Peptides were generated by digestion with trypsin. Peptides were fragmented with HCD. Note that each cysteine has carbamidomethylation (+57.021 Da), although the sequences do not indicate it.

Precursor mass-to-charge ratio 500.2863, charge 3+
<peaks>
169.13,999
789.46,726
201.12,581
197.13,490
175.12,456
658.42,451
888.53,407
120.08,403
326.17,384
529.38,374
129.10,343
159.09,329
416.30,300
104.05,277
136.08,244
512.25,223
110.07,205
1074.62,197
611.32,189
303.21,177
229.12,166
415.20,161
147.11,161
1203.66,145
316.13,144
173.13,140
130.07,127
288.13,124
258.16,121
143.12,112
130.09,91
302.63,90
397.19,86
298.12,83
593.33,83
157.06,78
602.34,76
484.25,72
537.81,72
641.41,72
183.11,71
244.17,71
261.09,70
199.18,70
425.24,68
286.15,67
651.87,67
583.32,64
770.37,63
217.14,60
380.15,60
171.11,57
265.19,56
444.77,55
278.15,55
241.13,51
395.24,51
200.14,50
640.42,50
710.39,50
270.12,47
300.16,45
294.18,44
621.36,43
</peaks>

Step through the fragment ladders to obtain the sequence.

Precursor m/z 500.2863, charge 3+, neutral mass 1497.837 Da.

In the y series, reading runs from the C-terminus and begins at water plus a proton (19.018):
y1 175.12: +156.10 = R
y2 303.21: +128.09 = K
y3 416.30: +113.09 = L/I
y4 529.38: +113.08 = L/I
y5 658.42: +129.04 = E
y6 789.46: +131.04 = M
y7 888.53: +99.07 = V
y8 1074.62: +186.09 = W
y9 1203.66: +129.04 = E
Last y ion to whole peptide (MH+): 295.18 = a gap that this step does not resolve

b series (read from the N-terminus; start 1.007, a proton):
b2 197.13: +196.12 = a mass that would fit P + V
b4 425.24: +228.11 = a mass that would fit D + L/I, or E + V, or M + P
b5 611.32: +186.08 = W
b6 710.39: +99.07 = V

Across the two ladders, b 197.13 to the complement of y 1203.66: 99.06 = V

Partial sequence: [196.12]VEWVMELLKR. Mass does not tell L from I, so L stands for either.

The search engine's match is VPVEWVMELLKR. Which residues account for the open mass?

VP accounts for the 196.12 gap (calc. 196.121).
Its calculated mass is 1497.838 Da, and the precursor gives 1497.837.

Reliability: 99%
Identified fragments: immonium M = 104.05, immonium W = 159.09, a2 = 169.13, y1 = 175.12, b2 = 197.13, y3-NH3++ = 200.14, VE-CO internal = 201.12, VE internal = 229.12, WV-CO internal = 258.16, ME internal = 261.09, y4++ = 265.19, WV internal = 286.15, y2 = 303.21, PVE internal = 326.17, y6++ = 395.24, VEW-H2O internal = 397.19, VEW internal = 415.20, y3 = 416.30, b4 = 425.24, y7++ = 444.77, PVEW internal = 512.25, y4 = 529.38, y8++ = 537.81, a5 = 583.32, y9-H2O++ = 593.33, y9++ = 602.34, b5 = 611.32, y5-H2O = 640.42, y10++ = 651.87, y5 = 658.42, b6 = 710.39, y6 = 789.46, y7 = 888.53, y8 = 1074.62, y9 = 1203.66